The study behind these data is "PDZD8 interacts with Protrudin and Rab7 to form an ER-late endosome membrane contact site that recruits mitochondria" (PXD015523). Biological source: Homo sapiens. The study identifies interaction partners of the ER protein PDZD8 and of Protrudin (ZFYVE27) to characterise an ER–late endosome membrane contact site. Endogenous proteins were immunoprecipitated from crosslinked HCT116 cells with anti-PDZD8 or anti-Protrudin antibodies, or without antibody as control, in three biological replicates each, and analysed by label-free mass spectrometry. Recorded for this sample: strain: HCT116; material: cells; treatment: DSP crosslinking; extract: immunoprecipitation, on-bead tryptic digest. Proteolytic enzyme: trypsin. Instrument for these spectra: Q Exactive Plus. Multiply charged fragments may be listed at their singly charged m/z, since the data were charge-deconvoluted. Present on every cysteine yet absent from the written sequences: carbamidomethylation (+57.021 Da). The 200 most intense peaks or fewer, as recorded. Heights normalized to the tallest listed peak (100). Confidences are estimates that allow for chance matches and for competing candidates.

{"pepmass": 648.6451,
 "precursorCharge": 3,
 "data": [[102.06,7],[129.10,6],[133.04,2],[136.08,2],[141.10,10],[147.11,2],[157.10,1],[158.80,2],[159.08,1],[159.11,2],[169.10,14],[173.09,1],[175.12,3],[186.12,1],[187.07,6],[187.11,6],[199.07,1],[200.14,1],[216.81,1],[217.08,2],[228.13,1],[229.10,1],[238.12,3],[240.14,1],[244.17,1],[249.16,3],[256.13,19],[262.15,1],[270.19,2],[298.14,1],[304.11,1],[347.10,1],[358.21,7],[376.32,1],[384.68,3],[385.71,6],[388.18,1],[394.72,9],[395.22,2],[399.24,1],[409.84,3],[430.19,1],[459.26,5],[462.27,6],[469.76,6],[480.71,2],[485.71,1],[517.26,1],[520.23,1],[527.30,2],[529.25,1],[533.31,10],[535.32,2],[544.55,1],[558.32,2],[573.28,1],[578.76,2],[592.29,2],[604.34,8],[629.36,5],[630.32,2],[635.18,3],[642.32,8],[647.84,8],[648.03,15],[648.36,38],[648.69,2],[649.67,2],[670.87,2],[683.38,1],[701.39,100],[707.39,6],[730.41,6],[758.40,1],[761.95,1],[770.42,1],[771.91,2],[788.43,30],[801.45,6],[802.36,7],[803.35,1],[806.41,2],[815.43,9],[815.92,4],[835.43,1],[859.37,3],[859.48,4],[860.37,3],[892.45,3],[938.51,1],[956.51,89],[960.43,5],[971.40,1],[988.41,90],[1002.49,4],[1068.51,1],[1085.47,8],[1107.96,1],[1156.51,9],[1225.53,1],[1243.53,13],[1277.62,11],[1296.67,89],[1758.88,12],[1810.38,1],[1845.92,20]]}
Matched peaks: 102.06: immonium E; 133.04: immonium C(cam); 141.10: PA-CO internal; 159.08: AS internal; 169.10: PA internal; 175.12: y1; 187.07: GE internal; 238.12: PAS-H2O internal; 240.14: PAA internal; 256.13: PAS internal; 262.15: y2; 270.19: b2; 298.14: EPA internal; 347.10: CGE internal; 358.21: y3-NH3; 385.71: y8-H2O^2; 394.72: y8^2; 399.24: b3; 430.19: b7^2; 462.27: y4; 469.76: y10-H2O^2; 485.71: b8-H2O^2; 527.30: b4; 533.31: y5; 578.76: b10^2; 604.34: y6; 642.32: b5; 683.38: y7-H2O; 701.39: y7; 770.42: y8-H2O; 788.43: y8; 802.36: b6; 859.37: b7; 859.48: y9; 860.37: b7 13C; 938.51: y10-H2O; 956.51: y10; 971.40: b8-NH3; 988.41: b8; 1085.47: b9; 1156.51: b10; 1225.53: b11-H2O; 1243.53: b11
Putative IDs: {"LREQDCGEPASPAASISR": 0.99}
Elemental formula: C78H130N26O30S | Error: -1.7 ppm | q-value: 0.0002 | Protein: Frizzled-6 (FZD6, O60353) | Protein positions: 610-627 | Organism: Homo sapiens | Precursor neutral mass: 1942.913 Da | Order not shown by the fragments: L1-R2, S15-I16